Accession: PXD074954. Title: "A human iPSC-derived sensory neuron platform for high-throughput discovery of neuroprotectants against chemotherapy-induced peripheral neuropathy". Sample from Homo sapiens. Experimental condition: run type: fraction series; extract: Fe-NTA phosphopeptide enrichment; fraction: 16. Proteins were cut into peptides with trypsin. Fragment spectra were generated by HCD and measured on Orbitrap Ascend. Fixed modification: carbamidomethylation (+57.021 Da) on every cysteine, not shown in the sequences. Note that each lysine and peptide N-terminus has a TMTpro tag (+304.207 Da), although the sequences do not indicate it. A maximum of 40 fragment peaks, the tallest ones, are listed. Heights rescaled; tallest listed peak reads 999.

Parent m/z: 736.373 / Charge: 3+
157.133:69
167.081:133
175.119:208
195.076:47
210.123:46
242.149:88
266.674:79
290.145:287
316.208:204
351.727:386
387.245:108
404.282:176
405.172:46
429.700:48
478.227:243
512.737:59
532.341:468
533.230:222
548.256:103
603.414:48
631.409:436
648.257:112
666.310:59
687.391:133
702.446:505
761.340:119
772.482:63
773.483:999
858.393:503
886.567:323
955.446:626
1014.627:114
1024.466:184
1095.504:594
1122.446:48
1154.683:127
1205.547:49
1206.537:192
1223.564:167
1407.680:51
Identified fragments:
ion	m/z
y1	175.119
y2	290.145
y3	405.172
y4	533.230
y5	648.257
y6	761.340
y7	858.393
y7++	429.700
y8	955.446
y8++	478.227
y9	1122.446
b1	404.282
b2	532.341
b3	631.409
b4	702.446
b5	773.483
b6	886.567
b7	1014.627
y9-H3PO4	1024.466
y9-H3PO4++	512.737
y10-H3PO4	1095.504
y10-H3PO4++	548.256
y11-H3PO4	1223.564
y13-H3PO4	1407.680
b9-H3PO4	1154.683
a3	603.414
LQ internal	242.149
PPLDQD internal	666.310
Best hit: VQVAALQAS(ph)PPLDQDDR (confidence 99%)
Mods: phosphorylation on S9 | Elemental formula: C85[13C]7H153N24[15N]2O34P | Backbone bonds with an ion: 16 of 16 | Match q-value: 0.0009 | Protein match: Tight junction protein 2 (TJP2, Q9UDY2) | Precursor neutral mass: 2206.097 Da